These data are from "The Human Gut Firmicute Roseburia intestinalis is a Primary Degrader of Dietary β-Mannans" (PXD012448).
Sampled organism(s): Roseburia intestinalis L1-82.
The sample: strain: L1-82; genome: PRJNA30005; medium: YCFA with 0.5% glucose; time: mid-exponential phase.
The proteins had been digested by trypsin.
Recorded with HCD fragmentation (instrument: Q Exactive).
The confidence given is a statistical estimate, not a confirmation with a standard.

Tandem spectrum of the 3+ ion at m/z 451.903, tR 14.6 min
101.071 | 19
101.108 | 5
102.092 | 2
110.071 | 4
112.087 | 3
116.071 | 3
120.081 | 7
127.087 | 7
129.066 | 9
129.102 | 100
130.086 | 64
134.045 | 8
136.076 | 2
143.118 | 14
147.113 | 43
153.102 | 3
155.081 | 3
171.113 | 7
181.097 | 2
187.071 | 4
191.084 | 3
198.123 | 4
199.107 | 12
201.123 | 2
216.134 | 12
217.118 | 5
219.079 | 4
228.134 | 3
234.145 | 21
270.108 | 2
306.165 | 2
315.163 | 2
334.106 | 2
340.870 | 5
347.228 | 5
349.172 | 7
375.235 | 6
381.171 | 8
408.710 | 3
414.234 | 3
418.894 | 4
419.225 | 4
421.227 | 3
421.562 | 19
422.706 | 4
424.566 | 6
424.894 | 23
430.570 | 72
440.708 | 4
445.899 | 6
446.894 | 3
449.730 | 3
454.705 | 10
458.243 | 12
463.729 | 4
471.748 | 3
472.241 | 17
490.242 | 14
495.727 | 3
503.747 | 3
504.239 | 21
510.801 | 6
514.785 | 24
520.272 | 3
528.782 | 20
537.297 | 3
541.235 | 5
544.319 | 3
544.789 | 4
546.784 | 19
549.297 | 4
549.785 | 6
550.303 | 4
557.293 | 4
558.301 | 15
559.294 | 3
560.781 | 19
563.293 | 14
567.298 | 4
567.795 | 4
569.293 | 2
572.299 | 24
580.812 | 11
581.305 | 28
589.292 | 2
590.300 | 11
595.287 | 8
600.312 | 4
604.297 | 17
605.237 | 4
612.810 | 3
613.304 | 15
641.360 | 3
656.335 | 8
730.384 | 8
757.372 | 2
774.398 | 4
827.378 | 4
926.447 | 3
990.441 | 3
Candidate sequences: {"M[+15.9949]ADRDRFVLSK": "confident"}
Modifications: oxidation on M1
Molecular formula: C57H96N18O18S
Share of listed intensity explained: 48%
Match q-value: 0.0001
Protein: Transketolase 1 (tktA, C7GFA3)
Position in protein: 56-66
Precursor neutral mass: 1352.687 Da
Identified fragments: 147.113: y1, 234.145: y2, 347.228: y3, 375.235: y6^2, 510.801: y8^2, 340.870: y8^3, 219.079: b2, 334.106: b3, 605.237: b5, 381.171: b6^2, 454.705: b7^2, 504.239: b8^2, 560.781: b9^2, 604.297: b10^2, 129.102: y1-18, 130.086: y1-17, 216.134: y2-18, 217.118: y2-17, 155.081: b2-64, 270.108: b3-64, 541.235: b5-64, 990.441: b8-17, 495.727: b8-17^2, 595.287: b10-18^2, 191.084: a2, 430.570: parent-64^3, 445.899: parent-18^3, 101.108: immonium K, 112.087: immonium R-17, 120.081: immonium F